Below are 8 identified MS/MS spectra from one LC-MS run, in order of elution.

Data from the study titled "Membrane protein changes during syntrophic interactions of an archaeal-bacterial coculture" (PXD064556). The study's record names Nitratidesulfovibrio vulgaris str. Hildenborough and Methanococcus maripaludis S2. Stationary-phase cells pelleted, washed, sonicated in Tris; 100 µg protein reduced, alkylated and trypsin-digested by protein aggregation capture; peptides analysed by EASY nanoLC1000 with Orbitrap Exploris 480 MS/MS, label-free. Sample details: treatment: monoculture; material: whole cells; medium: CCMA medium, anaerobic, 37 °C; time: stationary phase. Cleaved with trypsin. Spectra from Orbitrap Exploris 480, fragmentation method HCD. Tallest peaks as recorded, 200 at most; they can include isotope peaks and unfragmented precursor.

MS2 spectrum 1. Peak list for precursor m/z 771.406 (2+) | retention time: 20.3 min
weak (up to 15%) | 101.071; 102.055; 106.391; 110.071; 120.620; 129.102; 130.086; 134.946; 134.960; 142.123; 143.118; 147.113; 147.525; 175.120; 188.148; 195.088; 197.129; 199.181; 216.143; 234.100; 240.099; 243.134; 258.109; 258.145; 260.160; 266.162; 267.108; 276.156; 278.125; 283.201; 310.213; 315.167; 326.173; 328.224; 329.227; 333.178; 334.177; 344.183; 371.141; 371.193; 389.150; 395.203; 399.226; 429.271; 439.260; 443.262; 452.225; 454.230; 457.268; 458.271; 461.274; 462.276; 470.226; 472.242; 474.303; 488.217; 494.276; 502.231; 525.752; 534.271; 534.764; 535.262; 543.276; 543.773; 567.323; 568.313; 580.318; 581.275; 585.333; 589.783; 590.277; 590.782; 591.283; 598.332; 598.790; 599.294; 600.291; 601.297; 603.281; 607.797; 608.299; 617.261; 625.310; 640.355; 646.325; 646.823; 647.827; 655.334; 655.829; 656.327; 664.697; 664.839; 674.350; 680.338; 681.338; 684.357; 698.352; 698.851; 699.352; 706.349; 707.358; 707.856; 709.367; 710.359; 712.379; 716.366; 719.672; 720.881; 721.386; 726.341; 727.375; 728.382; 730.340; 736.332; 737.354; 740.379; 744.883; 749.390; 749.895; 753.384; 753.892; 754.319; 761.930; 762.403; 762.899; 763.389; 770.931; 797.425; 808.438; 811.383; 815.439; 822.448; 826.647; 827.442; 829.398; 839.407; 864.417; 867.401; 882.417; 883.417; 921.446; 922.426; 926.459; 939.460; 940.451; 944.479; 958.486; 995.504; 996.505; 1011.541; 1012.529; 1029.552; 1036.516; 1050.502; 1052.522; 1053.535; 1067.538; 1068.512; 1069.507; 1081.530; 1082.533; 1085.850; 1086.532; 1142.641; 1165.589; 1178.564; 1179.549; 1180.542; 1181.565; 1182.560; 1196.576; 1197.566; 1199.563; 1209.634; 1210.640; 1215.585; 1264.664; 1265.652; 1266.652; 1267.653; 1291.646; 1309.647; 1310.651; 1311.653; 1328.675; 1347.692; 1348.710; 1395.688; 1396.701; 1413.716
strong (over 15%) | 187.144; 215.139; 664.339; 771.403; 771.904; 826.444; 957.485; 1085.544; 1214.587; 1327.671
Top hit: TIIEQMVEHKGEK
Posterior probability: 99%
PTMs: none | Molecular formula: C66H112N18O22S | Matched intensity: 84%
Interpreted peaks: 771.403: precursor++, 187.144: a2+, 215.139: b2+, 664.339: y11++, 771.904: precursor++ M+1, 1214.587: y10+, 1327.671: y11+, 957.485: y8+, 1085.544: y9+, 826.444: y7+, 727.375: y6+, 762.403: precursor-H2O++, 598.332: y5+, 664.839: y11++ M+1, 1068.512: y9-NH3+, 607.797: y10++, 333.178: y3+, 328.224: b3+, 1215.585: y10+ M+1, 461.274: y4+, 762.899: precursor-H2O++ M+1, 1328.675: y11+ M+1, 598.790: y10-H2O++, 698.352: b12++, 243.134: int. IE, 958.486: y8+ M+1, 1209.634: b10+, 371.193: int. IEQ, 129.102: y1-H2O+, 655.829: y11-NH3++, 1196.576: y10-H2O+, 457.268: b4+, 655.334: y11-H2O++, 543.276: y9++, 534.764: y9-NH3++, 720.881: y12++, 147.113: y1+, 716.366: b6+, 608.299: y10++ M+1, 709.367: y6-H2O+, 827.442: y7+ M+1, 1067.538: y9-H2O+, 534.271: y9-H2O++, 599.294: y10-H2O++ M+1, 1069.507: y9-NH3+ M+1, 101.071: imm Q, 1081.530: b9+, 266.162: int. HK, 728.382: y6+ M+1, 216.143: b2+ M+1, 721.386: y12++ M+1, 188.148: a2+ M+1, 698.851: b12++ M+1, 443.262: y4-H2O+, 258.109: int. EQ, 429.271: a4+, 1395.688: b12+, 130.086: y1-NH3+, 815.439: b7+, 1210.640: b10+ M+1, 808.438: y7-H2O+, 395.203: int. EHK, 110.071: imm H, 494.276: int. VEHK, 439.260: b4-H2O+, 543.773: y9++ M+1, 580.318: y5-H2O+, 944.479: b8+, 502.231: int. IEQM, 452.225: int. EHKG, 1266.652: b11+, 656.327: y11-NH3++ M+1, 276.156: y2+, 240.099: int. EQ-H2O, 258.145: y2-H2O+, 535.262: y9-NH3++ M+1, 797.425: b7-H2O+, 699.352: b12++ M+2, 940.451: y8-NH3+, 1082.533: b9+ M+1, 389.150: int. EQM, 1396.701: b12+ M+1, 267.108: int. EH, 310.213: b3-H2O+, 462.276: y4+ M+1, 926.459: b8-H2O+, 329.227: b3+ M+1, 102.055: imm E, 334.177: y3+ M+1, 1267.653: b11+ M+1, 458.271: b4+ M+1, 371.141: int. EQM-H2O, 315.167: y3-H2O+, 197.129: b2-H2O+, 488.217: int. EQMV

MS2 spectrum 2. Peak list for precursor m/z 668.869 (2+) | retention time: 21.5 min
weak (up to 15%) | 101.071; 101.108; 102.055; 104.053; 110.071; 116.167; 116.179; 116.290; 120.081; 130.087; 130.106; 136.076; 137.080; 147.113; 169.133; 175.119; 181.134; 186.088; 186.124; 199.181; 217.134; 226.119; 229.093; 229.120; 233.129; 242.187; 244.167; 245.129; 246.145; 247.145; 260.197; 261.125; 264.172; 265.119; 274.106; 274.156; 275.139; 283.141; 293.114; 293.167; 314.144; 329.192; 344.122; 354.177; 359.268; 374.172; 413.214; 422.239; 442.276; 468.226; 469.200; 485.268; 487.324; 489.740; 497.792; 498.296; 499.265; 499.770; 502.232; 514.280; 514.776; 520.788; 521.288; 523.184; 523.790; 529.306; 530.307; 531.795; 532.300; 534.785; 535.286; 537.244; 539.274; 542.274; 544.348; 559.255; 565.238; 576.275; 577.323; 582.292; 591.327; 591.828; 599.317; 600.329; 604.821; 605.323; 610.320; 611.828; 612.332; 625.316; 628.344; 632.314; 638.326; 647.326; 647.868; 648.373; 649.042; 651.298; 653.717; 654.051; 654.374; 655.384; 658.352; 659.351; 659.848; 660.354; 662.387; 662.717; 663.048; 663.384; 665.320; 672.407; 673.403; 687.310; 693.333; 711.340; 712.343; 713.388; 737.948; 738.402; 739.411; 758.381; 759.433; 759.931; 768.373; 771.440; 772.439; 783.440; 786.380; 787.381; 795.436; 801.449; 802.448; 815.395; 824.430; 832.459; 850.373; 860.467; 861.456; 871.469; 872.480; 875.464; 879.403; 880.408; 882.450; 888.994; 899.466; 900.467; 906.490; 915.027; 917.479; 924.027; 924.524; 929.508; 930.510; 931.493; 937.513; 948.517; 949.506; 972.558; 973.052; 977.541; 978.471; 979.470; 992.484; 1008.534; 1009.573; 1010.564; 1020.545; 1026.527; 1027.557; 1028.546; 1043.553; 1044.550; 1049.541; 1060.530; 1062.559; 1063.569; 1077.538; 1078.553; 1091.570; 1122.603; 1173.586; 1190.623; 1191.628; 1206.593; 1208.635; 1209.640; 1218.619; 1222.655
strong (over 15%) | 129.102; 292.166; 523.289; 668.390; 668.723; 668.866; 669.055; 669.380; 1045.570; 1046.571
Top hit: KYPFEQGQVLK
Posterior probability: 99%
PTMs: none | Molecular formula: C63H97N15O17 | Matched intensity: 51%
Interpreted peaks: 1045.570: y9+, 129.102: y1-H2O+, 523.289: y9++, 668.866: precursor++, 1046.571: y9+ M+1, 292.166: b2+, 948.517: y8+, 136.076: imm Y, 801.449: y7+, 523.790: y9++ M+1, 1208.635: y10+, 604.821: y10++, 147.113: y1+, 1077.538: b9+, 274.156: b2-H2O+, 672.407: y6+, 544.348: y5+, 260.197: y2+, 687.310: int. PFEQGQ, 217.134: int. PF-CO, 130.087: y1-NH3+, 978.471: b8+, 374.172: int. PFE, 605.323: y10++ M+1, 275.139: b2-NH3+, 245.129: int. PF, 1209.640: y10+ M+1, 1190.623: b10+, 660.354: precursor-NH3++, 502.232: int. PFEQ, 802.448: y7+ M+1, 1028.546: y9-NH3+, 101.108: a1+, 130.106: y1-H2O+ M+1, 647.326: b5-H2O+, 120.081: imm F, 1027.557: y9-H2O+, 359.268: y3+, 655.384: y6-NH3+, 783.440: y7-H2O+, 264.172: a2+, 514.776: y9-NH3++, 186.088: int. QG, 242.187: y2-H2O+, 979.470: b8+ M+1, 1191.628: b10+ M+1, 1049.541: a9+, 514.280: y9-H2O++, 487.324: y4+, 293.167: b2+ M+1, 559.255: int. PFEQG, 931.493: y8-NH3+, 101.071: imm Q, 539.274: b9++, 314.144: int. QGQ, 102.055: imm E, 261.125: int. YP, 489.740: b8++, 233.129: int. YP-CO, 137.080: imm Y M+1
Probable second peptide in the scan: RKEDAIFHALLPGGSEHK (3+), giving 413.214: y3+, 711.340: y7+, 824.430: y8+, 860.467: b7+, 937.513: y9+

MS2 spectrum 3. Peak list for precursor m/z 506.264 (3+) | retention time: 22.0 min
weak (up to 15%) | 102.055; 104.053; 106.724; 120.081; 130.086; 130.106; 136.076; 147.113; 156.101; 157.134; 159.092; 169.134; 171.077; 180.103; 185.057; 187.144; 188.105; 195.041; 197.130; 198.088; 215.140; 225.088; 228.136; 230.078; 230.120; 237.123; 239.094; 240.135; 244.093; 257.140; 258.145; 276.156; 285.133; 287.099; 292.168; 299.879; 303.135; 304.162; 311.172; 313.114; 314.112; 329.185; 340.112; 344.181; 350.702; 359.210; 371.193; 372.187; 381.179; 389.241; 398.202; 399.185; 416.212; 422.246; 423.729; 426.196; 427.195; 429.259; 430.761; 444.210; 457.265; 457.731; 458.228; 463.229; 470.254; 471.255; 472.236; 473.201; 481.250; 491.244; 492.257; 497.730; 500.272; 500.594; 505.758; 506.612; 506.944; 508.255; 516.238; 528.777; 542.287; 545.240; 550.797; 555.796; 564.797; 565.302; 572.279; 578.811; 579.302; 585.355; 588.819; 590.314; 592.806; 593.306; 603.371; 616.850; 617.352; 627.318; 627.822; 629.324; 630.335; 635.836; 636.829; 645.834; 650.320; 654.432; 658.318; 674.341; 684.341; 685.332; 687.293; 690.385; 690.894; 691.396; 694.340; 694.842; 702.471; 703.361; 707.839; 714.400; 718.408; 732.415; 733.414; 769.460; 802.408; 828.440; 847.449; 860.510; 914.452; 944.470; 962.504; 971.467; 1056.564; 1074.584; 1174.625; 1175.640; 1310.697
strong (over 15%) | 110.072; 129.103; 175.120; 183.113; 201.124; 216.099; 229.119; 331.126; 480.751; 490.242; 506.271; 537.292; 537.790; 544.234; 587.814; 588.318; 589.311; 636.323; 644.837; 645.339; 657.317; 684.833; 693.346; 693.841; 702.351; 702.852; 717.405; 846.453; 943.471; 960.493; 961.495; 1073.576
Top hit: LDNTINEKVWER
Posterior probability: 99%
PTMs: none | Molecular formula: C66H105N19O22 | Matched intensity: 66%
Interpreted peaks: 702.351: y11++, 960.493: y7+, 644.837: y10++, 702.852: y11++ M+1, 490.242: y3+, 587.814: y9++, 589.311: y4+, 693.841: y11-NH3++, 201.124: a2+, 961.495: y7+ M+1, 645.339: y10++ M+1, 537.292: y8++, 717.405: y5+, 229.119: b2+, 846.453: y6+, 636.323: y10-NH3++, 1073.576: y8+, 480.751: y7++, 943.471: y7-NH3+, 175.120: y1+, 331.126: int. DNT, 537.790: y8++ M+1, 588.318: y9++ M+1, 693.346: y11-H2O++, 216.099: int. NT, 694.340: y11-NH3++ M+1, 636.829: y10-NH3++ M+1, 313.114: int. DNT-H2O, 230.078: int. DN, 481.250: y7++ M+1, 187.144: int. TI-CO, 426.196: b4-H2O+, 635.836: y10-H2O++, 258.145: int. EK, 188.105: int. NT-CO, 304.162: y2+, 1074.584: y8+ M+1, 578.811: y9-H2O++, 590.314: y4+ M+1, 491.244: y3+ M+1, 215.140: int. TI, 847.449: y6+ M+1, 694.842: y11-NH3++ M+2, 240.135: int. EK-H2O, 944.470: y7-NH3+ M+1, 472.236: y3-H2O+, 311.172: int. NTI-H2O, 1174.625: y9+, 962.504: y7+ M+2, 718.408: y5+ M+1, 198.088: int. NT-H2O, 579.302: y9-NH3++, 444.210: b4+, 372.187: int. NEK, 588.819: y9++ M+2, 102.055: imm E, 528.777: y8-NH3++, 423.729: y6++, 244.093: int. NE, 500.594: precursor-NH3+++, 228.136: int. IN, 572.279: y4-NH3+, 329.185: int. NTI, 159.092: imm W, 828.440: y6-H2O+, 471.255: int. NEKV, 197.130: int. TI-H2O, 359.210: y5++, 458.228: int. TINE, 230.120: b2+ M+1
Probable second peptide in the scan: HFGMAIKETIIEK (3+), giving 147.113: y1+, 276.156: y2+, 285.133: b2+, 389.241: y3+, 473.201: b4+, 544.234: b5+, 603.371: y5+, 657.317: b6+, 732.415: y6+, 860.510: y7+

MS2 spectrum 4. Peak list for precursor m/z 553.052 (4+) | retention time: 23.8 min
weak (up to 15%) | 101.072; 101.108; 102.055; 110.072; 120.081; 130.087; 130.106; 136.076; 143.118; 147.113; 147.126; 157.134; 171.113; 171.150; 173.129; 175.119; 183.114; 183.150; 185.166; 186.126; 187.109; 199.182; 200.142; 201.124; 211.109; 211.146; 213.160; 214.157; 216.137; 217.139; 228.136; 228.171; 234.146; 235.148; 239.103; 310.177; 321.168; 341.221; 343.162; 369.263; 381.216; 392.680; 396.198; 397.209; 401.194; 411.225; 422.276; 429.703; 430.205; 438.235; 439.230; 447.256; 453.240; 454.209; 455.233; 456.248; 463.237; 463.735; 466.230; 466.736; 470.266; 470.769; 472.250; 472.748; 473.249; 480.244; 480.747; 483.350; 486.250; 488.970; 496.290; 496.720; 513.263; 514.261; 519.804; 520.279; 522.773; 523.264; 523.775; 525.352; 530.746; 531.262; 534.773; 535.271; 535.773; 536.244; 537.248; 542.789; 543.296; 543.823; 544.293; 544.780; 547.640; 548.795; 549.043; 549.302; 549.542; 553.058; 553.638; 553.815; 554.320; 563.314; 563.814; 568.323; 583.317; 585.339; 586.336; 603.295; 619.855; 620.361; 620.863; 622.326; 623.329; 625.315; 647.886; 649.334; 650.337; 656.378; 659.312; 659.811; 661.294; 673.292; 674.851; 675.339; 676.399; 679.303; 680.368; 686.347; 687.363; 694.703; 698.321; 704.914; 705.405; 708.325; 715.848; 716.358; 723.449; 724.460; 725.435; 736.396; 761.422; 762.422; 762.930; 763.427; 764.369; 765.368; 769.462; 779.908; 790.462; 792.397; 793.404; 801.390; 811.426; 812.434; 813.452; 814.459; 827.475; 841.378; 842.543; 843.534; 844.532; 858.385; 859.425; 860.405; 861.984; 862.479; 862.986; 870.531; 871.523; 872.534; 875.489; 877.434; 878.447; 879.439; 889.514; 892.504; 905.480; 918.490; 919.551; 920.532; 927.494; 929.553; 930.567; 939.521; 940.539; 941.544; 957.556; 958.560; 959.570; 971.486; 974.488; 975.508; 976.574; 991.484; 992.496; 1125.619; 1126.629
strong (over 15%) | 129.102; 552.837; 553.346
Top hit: KGKEDGADGIISVKLDSVSYK
Posterior probability: 99%
PTMs: none | Molecular formula: C96H161N25O34 | Matched intensity: 21%
Interpreted peaks: 129.102: y1-H2O+, 147.113: y1+, 619.855: y11++, 136.076: imm Y, 811.426: y7+, 563.314: y10++, 762.422: y14++, 130.087: y1-NH3+, 620.361: y11++ M+1, 939.521: y8+, 310.177: y2+, 549.043: precursor-NH3++++ M+1, 548.795: precursor-NH3++++, 971.486: b10+, 858.385: b9+, 563.814: y10++ M+1, 397.209: y3+, 704.914: y13++, 583.317: y5+, 763.427: y14++ M+2, 470.266: y8++, 620.863: y11++ M+2, 812.434: y7+ M+1, 1125.619: y10+, 686.347: b7+, 130.106: y1-H2O+ M+1, 762.930: y14++ M+1, 542.789: b11++, 1126.629: y10+ M+1, 519.804: y9++, 401.194: b8++, 429.703: b9++, 841.378: b9-NH3+, 486.250: b10++, 392.680: b8-NH3++, 470.769: y8++ M+1, 186.126: b2+, 801.390: b8+, 102.055: imm E, 430.205: b9++ M+1, 101.108: a1+, 676.399: y12++

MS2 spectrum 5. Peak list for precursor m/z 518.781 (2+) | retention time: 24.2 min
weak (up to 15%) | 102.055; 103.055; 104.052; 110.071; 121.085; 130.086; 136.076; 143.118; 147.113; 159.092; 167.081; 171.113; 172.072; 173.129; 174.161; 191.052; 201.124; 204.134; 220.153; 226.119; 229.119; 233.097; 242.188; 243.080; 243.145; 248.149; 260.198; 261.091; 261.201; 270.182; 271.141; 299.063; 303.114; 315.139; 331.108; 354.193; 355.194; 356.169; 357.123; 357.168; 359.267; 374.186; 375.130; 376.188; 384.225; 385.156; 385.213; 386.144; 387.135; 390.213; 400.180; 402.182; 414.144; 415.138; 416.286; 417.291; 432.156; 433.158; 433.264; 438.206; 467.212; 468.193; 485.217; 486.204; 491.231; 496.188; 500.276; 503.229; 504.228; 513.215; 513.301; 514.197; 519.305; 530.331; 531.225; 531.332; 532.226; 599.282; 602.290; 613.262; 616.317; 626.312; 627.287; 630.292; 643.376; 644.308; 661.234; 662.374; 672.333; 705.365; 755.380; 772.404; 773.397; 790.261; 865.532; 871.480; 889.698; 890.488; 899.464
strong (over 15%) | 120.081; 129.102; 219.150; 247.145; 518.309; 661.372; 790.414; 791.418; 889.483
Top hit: FVEMNGVIK
Posterior probability: 99%
PTMs: none | Molecular formula: C47H77N11O13S | Matched intensity: 78%
Interpreted peaks: 790.414: y7+, 120.081: imm F, 219.150: a2+, 791.418: y7+ M+1, 661.372: y6+, 889.483: y8+, 247.145: b2+, 129.102: y1-H2O+, 772.404: y7-H2O+, 530.331: y5+, 260.198: y2+, 147.113: y1+, 220.153: a2+ M+1, 432.156: int. EMNG, 890.488: y8+ M+1, 416.286: y4+, 271.141: int. NGV, 662.374: y6+ M+1, 376.188: b3+, 402.182: int. MNGV, 130.086: y1-NH3+, 121.085: imm F M+1, 201.124: int. VE-CO, 229.119: int. VE, 531.332: y5+ M+1, 102.055: imm E, 248.149: b2+ M+1, 359.267: y3+, 384.225: int. NGVI, 513.301: y5-NH3+, 172.072: int. NG, 242.188: y2-H2O+, 104.052: imm M, 303.114: int. MNG, 233.097: int. EM-CO, 261.091: int. EM, 871.480: y8-H2O+, 417.291: y4+ M+1, 433.158: int. EMNG M+1, 261.201: y2+ M+1, 243.080: int. EM-H2O, 270.182: int. GVI

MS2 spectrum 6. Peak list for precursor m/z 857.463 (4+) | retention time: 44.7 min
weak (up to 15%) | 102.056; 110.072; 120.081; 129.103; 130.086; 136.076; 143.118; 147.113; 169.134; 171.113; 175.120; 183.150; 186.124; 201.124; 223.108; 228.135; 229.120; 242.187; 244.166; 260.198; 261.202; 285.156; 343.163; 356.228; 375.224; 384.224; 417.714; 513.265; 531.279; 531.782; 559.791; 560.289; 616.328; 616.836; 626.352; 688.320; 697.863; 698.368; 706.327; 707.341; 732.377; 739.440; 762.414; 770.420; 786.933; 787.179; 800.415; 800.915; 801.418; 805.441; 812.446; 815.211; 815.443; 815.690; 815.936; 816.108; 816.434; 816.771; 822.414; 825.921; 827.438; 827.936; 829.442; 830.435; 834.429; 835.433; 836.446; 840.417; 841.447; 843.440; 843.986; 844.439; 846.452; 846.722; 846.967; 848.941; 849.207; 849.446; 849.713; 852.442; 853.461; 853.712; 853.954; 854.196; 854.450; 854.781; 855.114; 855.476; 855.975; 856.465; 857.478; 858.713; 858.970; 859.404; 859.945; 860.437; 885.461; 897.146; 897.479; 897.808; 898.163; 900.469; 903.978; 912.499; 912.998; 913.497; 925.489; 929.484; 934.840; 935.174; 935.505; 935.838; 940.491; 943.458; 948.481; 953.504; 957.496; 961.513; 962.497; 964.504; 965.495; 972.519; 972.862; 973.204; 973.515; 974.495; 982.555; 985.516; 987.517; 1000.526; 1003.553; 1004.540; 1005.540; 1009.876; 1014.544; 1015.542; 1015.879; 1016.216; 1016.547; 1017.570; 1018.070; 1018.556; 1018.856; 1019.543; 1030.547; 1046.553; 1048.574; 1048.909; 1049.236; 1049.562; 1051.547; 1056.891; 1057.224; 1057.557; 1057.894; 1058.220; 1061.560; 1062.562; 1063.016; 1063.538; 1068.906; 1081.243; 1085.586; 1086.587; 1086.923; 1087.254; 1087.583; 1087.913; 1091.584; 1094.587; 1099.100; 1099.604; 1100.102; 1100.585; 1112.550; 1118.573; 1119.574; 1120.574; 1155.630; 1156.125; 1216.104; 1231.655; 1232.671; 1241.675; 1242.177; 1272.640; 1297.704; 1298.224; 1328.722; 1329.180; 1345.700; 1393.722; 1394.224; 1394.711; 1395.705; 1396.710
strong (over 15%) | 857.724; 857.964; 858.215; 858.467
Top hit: GINVELIKNILERTDNPIYIGGGIKSEDDLK
Posterior probability: 90%
PTMs: none | Molecular formula: C151H252N40O50 | Matched intensity: 17%
Interpreted peaks: 129.103: y1-H2O+, 260.198: y2+, 285.156: b3+, 143.118: a2+, 1118.573: y11+, 147.113: y1+, 136.076: imm Y, 1119.574: y11+ M+1, 1394.711: y13+, 834.429: y7+, 706.327: y6+, 171.113: b2+, 626.352: b6+, 1231.655: y12+, 559.791: y11++, 130.086: y1-NH3+, 356.228: a4+, 616.328: y12++, 384.224: b4+, 1395.705: y13+ M+1, 513.265: b5+, 1061.560: y10+, 697.863: y13++, 242.187: y2-H2O+, 698.368: y13++ M+1, 261.202: y2+ M+1, 375.224: y3+, 688.320: y6-H2O+, 1004.540: y9+, 929.484: y8-H2O+, 560.289: y11++ M+1, 1396.710: y13+ M+2, 859.945: y16++, 816.108: y22+++, 987.517: y9-NH3+, 343.163: int. NVE, 228.135: int. IGG, 835.433: y7+ M+1, 531.279: y10++, 739.440: b7+, 1062.562: y10+ M+1, 1120.574: y11+ M+2, 1005.540: y9+ M+1, 531.782: y10++ M+1, 102.056: imm E, 417.714: y7++

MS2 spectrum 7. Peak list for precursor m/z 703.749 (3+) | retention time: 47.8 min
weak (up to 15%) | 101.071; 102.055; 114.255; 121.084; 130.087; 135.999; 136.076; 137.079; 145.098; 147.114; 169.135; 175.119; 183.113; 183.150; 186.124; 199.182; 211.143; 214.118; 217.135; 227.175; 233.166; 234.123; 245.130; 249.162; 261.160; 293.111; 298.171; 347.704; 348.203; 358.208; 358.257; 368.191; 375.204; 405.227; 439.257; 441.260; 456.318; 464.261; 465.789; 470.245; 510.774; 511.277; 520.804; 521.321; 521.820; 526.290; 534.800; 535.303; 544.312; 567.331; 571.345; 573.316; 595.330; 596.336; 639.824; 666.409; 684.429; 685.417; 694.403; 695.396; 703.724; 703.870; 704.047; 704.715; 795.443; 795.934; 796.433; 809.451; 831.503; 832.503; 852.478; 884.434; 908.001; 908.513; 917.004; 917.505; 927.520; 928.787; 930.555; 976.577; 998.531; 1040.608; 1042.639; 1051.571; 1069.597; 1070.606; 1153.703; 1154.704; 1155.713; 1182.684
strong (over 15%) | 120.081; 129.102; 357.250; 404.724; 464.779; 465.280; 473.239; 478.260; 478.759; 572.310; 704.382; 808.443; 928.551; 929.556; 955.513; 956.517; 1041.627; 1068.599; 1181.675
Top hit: GRLNPGVNFIIPFIDVPIK
Posterior probability: 99%
PTMs: none | Molecular formula: C101H161N25O24 | Matched intensity: 78%
Interpreted peaks: 928.551: y8+, 478.260: b9++, 955.513: b9+, 929.556: y8+ M+1, 464.779: y8++, 1068.599: b10+, 808.443: b8+, 120.081: imm F, 357.250: y3+, 1041.627: y9+, 478.759: b9++ M+1, 956.517: b9+ M+1, 473.239: int. PFID, 404.724: b8++, 465.280: y8++ M+1, 572.310: int. PFIDV, 1181.675: b11+, 129.102: y1-H2O+, 694.403: b7+, 1069.597: b10+ M+1, 456.318: y4+, 441.260: b4+, 534.800: b10++, 809.451: b8+ M+1, 245.130: int. PF, 917.004: b17-NH3++, 684.429: y6+, 831.503: y7+, 1042.639: y9+ M+1, 147.114: y1+, 405.227: b8++ M+1, 927.520: a9+, 571.345: y5+, 930.555: y8+ M+2, 595.330: b6+, 217.135: int. PF-CO, 1182.684: b11+ M+1, 573.316: int. PFIDV M+1, 1070.606: b10+ M+2, 535.303: b10++ M+1, 199.182: int. II-CO, 521.321: y9++, 917.505: b17-NH3++ M+1, 526.290: b10-NH3++, 347.704: b7++, 832.503: y7+ M+1, 596.336: b6+ M+1, 233.166: int. FI-CO, 183.150: int. IP-CO, 227.175: int. II, 121.084: imm F M+1, 211.143: int. IP, 130.087: y1-NH3+, 1051.571: b10-NH3+, 214.118: int. VN, 261.160: int. FI, 368.191: int. NPGV, 348.203: b7++ M+1, 666.409: a7+, 521.820: y9++ M+1, 186.124: int. VN-CO, 298.171: b6++, 375.204: int. NFI

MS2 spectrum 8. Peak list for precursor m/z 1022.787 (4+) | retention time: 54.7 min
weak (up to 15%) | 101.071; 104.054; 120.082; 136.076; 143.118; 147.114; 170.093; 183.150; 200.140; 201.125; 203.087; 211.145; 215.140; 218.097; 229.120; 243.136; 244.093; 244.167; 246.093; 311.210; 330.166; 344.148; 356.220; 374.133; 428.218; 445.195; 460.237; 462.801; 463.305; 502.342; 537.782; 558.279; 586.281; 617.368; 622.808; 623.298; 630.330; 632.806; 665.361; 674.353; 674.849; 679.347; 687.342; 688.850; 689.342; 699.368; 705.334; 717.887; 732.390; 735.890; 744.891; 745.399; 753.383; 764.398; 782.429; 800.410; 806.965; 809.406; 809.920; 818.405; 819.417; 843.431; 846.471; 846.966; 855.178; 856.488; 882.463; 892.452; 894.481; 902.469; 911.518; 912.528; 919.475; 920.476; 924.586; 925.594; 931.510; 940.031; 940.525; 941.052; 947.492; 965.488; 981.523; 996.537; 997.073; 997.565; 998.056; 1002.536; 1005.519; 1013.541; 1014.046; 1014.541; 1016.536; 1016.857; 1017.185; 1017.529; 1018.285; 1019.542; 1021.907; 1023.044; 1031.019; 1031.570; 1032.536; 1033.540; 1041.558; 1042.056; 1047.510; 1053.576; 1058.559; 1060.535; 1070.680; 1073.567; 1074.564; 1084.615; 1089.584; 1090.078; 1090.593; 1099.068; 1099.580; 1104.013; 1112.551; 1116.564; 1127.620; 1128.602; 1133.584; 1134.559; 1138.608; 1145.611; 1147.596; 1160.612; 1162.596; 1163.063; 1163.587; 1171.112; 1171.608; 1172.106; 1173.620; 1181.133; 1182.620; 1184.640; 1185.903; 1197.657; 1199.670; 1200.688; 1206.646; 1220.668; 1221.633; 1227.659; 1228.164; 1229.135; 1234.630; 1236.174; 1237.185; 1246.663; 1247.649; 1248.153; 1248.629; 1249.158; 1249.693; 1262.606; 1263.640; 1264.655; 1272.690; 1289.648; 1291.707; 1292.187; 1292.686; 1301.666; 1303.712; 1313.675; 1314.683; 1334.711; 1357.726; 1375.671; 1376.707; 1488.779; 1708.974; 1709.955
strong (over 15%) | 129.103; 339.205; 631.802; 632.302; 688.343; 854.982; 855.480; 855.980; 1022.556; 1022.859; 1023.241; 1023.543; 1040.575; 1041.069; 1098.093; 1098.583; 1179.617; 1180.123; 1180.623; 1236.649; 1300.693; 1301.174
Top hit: MAASKSEITLDDLIELYDSNGLPPEIVKDVVDDLNKK
Posterior probability: 90%
PTMs: none | Molecular formula: C179H295N43O63S | Matched intensity: 49%
Interpreted peaks: 854.982: y15++, 855.480: y15++ M+1, 631.802: b12++, 1180.123: y21++ M+1, 1179.617: y21++, 1098.093: y20++, 1180.623: y21++ M+2, 688.343: b13++, 1300.693: y23++, 129.103: y1-H2O+, 632.302: b12++ M+1, 1041.069: y19++ M+1, 1040.575: y19++, 855.980: y15++ M+2, 818.405: b8+, 940.525: y17++ M+1, 1262.606: b12+, 1375.671: b13+, 809.406: b15++, 940.031: y17++, 1089.584: y20-NH3++, 1171.112: y21-NH3++, 1292.187: y23-NH3++, 1032.536: b10+, 243.136: int. EI, 136.076: imm Y, 1236.174: y22++, 997.073: y18++, 1181.133: y21++ M+3, 911.518: y16++, 688.850: b13++ M+1, 1171.608: y21-NH3++ M+1, 1708.974: y15+, 617.368: y5+, 744.891: b14++, 632.806: b12++ M+2, 104.054: imm M, 1147.596: b11+, 1128.602: y30+++, 183.150: int. LP-CO, 800.410: b8-H2O+, 215.140: int. IT, 919.475: b9+, 1228.164: y22-NH3++ M+1, 1090.078: y20-NH3++ M+1, 1292.686: y23-NH3++ M+1, 211.145: int. LP, 201.125: int. LD-CO, 203.087: b2+, 1488.779: b14+, 856.488: y15++ M+3, 679.347: b13-H2O++, 931.510: y17-NH3++, 705.334: b7+, 147.114: y1+, 1227.659: y22-NH3++, 1172.106: y21-NH3++ M+2, 1019.542: y27+++, 1018.285: precursor-H2O++++, 745.399: b14++ M+1, 1314.683: b36+++, 502.342: y4+, 920.476: b9+ M+1, 445.195: int. TLDD, 622.808: b12-H2O++, 344.148: int. LDD, 1033.540: b10+ M+1, 732.390: y6+, 846.471: y15-NH3++, 735.890: b14-H2O++, 558.279: b6-H2O+, 460.237: b9++, 229.120: int. LD, 846.966: y15-NH3++ M+1, 1031.570: y19-H2O++, 356.220: int. LIE, 623.298: b12-NH3++, 330.166: int. SEI, 374.133: int. DSNG, 947.492: b17++